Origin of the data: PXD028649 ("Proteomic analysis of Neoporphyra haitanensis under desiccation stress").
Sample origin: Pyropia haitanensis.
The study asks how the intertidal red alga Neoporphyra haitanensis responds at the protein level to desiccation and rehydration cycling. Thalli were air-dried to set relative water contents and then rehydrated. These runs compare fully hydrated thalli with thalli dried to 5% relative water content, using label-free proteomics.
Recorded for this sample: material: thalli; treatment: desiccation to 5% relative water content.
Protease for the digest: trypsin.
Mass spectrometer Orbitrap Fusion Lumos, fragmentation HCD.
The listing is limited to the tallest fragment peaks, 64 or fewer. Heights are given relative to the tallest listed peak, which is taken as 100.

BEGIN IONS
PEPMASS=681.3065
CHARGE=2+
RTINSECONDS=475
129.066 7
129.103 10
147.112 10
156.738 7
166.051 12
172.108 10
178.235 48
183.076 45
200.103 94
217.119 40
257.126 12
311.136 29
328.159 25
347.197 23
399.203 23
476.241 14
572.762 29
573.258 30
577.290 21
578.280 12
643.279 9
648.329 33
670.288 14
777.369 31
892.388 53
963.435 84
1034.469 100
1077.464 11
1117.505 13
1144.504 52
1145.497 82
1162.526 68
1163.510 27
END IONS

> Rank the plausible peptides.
{"AQQAADEATEAEK": 0.90}

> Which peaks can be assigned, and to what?
1034.469 y10; 200.103 b2; 963.435 y9; 1145.497 y11-NH3; 1162.526 y11; 892.388 y8; 1144.504 y11-H2O; 183.076 b2-NH3; 648.329 y6; 777.369 y7; 573.258 y11-NH3 2+; 572.762 y11-H2O 2+; 311.136 b3-NH3; 328.159 b3; 347.197 y3; 399.203 b4; 577.290 y5; 476.241 y4; 257.126 internal QQ; 172.108 a2; 129.103 y1-H2O; 147.112 y1